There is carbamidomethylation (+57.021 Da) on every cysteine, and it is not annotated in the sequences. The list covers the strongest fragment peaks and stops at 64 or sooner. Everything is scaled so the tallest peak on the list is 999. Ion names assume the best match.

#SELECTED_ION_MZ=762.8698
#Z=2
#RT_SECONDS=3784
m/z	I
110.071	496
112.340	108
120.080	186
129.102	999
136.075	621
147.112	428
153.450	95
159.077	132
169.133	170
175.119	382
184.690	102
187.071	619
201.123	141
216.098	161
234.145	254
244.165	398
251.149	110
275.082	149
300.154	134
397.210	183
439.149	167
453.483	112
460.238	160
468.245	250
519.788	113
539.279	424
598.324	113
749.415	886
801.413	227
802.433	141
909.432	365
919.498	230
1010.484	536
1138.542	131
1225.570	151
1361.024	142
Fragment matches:
129.102 y1-18
136.075 Y immonium
147.112 y1
159.077 a2
187.071 b2
201.123 int. IS
216.098 int. SQ
234.145 y2
300.154 b3
397.210 y3
468.245 y4
539.279 y5
749.415 y7
909.432 y8
1010.484 y9
1138.542 y10
1225.570 y11
Call: GEISQTCPIAAYSK (confidence 99%)
Modifications: only the fixed ones
Molecular formula: C65H105N17O23S
Precursor mass error: -2.6 ppm
Backbone bonds with an ion: 11 of 13
Residues the ladder does not order: G1-E2, P8-I9

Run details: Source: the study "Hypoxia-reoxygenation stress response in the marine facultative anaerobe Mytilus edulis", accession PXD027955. The biological material was derived from Mytilus edulis. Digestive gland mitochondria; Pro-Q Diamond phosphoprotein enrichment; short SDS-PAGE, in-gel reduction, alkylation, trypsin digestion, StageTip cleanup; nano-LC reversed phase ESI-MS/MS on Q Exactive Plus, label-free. The peptides result from digestion with trypsin.